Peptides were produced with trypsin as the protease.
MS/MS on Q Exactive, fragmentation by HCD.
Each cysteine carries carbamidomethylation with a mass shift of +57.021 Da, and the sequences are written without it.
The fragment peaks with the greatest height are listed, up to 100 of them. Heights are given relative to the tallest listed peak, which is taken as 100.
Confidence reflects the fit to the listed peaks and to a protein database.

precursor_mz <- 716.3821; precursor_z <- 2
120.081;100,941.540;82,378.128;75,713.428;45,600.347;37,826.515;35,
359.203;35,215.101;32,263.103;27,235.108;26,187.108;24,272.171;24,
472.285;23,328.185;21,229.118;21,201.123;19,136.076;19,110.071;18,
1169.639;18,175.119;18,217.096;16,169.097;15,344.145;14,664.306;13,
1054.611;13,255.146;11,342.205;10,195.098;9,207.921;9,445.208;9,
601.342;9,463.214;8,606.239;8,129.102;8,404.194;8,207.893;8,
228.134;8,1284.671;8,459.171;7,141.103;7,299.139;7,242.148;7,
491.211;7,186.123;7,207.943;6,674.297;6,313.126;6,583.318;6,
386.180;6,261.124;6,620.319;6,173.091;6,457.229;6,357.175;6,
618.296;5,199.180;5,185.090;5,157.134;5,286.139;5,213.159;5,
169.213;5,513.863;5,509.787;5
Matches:
  FDDIDLLQLSPR (secure)
Mass error: +6.4 ppm
Explained intensity: 67%
Interpreted peaks: 120.08 (imm F); 175.12 (y1); 185.09 (int SP); 201.12 (int LS); 229.12 (int DI); 235.11 (a2); 242.15 (int LQ); 255.15 (y2-NH3); 263.10 (b2); 272.17 (y2); 344.15 (int DDI); 359.20 (y3); 378.13 (b3); 457.23 (int DIDL); 459.17 (int DDID); 463.21 (a4); 472.29 (y4); 491.21 (b4); 583.32 (y5-NH3); 600.35 (y5); 606.24 (b5); 713.43 (y6); 826.52 (y7); 941.54 (y8); 1054.61 (y9); 1169.64 (y10); 1284.67 (y11)